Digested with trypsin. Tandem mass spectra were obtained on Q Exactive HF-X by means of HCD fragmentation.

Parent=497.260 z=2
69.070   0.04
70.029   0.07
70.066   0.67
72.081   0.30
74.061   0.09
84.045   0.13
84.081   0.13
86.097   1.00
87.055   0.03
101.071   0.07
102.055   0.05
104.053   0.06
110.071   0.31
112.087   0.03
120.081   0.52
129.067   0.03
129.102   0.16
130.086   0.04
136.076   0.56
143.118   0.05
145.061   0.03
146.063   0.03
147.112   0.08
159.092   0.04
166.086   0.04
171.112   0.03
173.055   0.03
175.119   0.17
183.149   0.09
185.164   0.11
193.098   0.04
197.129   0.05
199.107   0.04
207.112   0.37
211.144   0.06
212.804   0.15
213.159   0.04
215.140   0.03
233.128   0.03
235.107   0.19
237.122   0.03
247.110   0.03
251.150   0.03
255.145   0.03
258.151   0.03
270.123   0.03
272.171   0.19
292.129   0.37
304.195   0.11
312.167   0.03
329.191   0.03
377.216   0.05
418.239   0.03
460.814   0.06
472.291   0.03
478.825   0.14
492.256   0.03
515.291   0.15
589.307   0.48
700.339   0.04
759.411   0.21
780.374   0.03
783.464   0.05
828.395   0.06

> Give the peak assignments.
175.119 y1 +R
272.171 y2 +P
329.191 y3 +G
492.256 y4 +Y
589.307 y5 +P
759.411 y7 +GL
235.107 b2 +AY
292.129 b3 +G
255.145 y2-17
312.167 y3-17
207.112 a2
143.118 int. GL-28
171.112 int. GL
183.149 int. LP-28
211.144 int. LP
70.066 imm. P
86.097 imm. L/I
112.087 imm. R-17
136.076 imm. Y

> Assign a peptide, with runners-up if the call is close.
#1 AYGLPYGPR (99%)

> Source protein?
Apical junction component 1 homolog (AJM1, F7DJU4, Callithrix jacchus), residues 351 to 359.

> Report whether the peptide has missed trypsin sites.
Missed sites: 0.

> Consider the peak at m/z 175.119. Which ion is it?
Assignment for m/z 175.119: y1, i.e. the last residue (R), charge 1+.